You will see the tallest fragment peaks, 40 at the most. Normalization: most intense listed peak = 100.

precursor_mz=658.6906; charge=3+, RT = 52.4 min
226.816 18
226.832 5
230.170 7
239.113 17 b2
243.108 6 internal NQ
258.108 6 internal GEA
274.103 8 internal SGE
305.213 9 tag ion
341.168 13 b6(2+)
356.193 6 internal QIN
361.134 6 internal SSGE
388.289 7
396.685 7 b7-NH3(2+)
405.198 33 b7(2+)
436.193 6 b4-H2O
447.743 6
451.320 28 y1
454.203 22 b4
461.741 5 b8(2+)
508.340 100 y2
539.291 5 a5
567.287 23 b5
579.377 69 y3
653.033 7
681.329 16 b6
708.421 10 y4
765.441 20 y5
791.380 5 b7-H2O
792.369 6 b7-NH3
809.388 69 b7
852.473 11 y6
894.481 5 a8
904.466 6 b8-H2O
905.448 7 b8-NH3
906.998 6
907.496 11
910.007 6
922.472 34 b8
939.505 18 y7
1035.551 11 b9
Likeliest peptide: THSQINQILSSGEAGK(+304.21) (99%)
Modified residues: a TMTpro tag on K16; Formula: C77[13C]7H141N23[15N]2O29; Theoretical neutral mass: 1973.0503 Da; Explained intensity: 89%; Bonds covered: 13 of 15; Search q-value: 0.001; Species: Bdellovibrio bacteriovorus; Precursor neutral mass: 1973.050 Da; Order not fixed by the main ion series: T1-H2, S3-Q4

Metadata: Cleaved with trypsin. These spectra were measured on Orbitrap Fusion Lumos.